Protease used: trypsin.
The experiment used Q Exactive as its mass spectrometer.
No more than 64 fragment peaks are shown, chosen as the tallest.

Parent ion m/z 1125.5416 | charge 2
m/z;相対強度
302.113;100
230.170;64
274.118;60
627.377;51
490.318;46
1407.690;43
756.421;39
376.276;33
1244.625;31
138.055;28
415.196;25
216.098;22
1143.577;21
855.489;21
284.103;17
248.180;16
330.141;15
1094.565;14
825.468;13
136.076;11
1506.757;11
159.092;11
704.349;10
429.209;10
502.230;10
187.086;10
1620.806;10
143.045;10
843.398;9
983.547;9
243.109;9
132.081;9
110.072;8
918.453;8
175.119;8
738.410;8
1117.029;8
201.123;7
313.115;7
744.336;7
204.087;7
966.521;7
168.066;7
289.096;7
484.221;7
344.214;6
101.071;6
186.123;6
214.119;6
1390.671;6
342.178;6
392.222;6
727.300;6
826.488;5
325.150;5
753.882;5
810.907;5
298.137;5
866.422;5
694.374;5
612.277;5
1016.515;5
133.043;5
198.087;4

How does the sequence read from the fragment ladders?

Precursor m/z 1125.5416, charge 2+, neutral mass 2249.069 Da.

y series, C-terminal end first, starting from the mass of water plus a proton (19.018):
y1 376.276: +357.258 = K(+229.16)
y2 490.318: +114.042 = N
y3 627.377: +137.059 = H
y4 756.421: +129.044 = E
y5 855.489: +99.068 = V
y6 983.547: +128.058 = Q
y7 1143.577: +160.030 = C(+57.02)
y8 1244.625: +101.048 = T
y9 1407.690: +163.065 = Y
y10 1506.757: +99.067 = V
y11 1620.806: +114.049 = N
The whole peptide (MH+) lies 629.27 above the last y ion, matching a gap, not read here

b ions read from the N-terminal end; the starting point is a proton (1.007):
b2 302.113: +301.106 = maybe D + W; order not shown
b3 415.196: +113.083 = L/I
b4 502.230: +87.034 = S
b6 744.336: +242.106 = maybe N + Q; order not shown
b7 843.398: +99.062 = V

Across the two ladders, b 502.230 to the complement of y 1620.806: 128.05 = Q

Sequence with mass gaps: (301.106 Da)LSQNVYTC(cam)QVEHNK(tmt). L = Leu or Ile.

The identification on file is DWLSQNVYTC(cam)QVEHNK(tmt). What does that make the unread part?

The gap of 301.106 is DW, calculated 301.106.
The peptide's calculated mass is 2249.074 Da.

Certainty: 0.99
Fragment assignments: 376.276 [y1]; 490.318 [y2]; 627.377 [y3]; 756.421 [y4]; 855.489 [y5]; 983.547 [y6]; 1143.577 [y7]; 1244.625 [y8]; 1407.690 [y9]; 704.349 [y9^2+]; 1506.757 [y10]; 753.882 [y10^2+]; 1620.806 [y11]; 810.907 [y11^2+]; 918.453 [y13^2+]; 302.113 [b2]; 415.196 [b3]; 502.230 [b4]; 744.336 [b6]; 843.398 [b7]; 738.410 [y4-H2O]; 966.521 [y6-NH3]; 1390.671 [y9-NH3]; 866.422 [y12-NH3^2+]; 284.103 [b2-H2O]; 484.221 [b4-H2O]; 612.277 [b5-H2O]; 727.300 [b6-NH3]; 274.118 [a2]; 1117.029 [precursor-NH3^2+]; 186.123 [NV-CO internal]; 198.087 [SQ-H2O internal]; 201.123 [LS internal]; 214.119 [NV internal]; 216.098 [SQ internal]; 243.109 [QN internal]; 289.096 [C(cam)Q internal]; 330.141 [SQN internal]; 342.178 [QNV internal]; 429.209 [SQNV internal]; 101.071 [immonium Q]; 110.072 [immonium H]; 133.043 [immonium C(cam)]; 136.076 [immonium Y]; 159.092 [immonium W]; 230.170 [intact tag]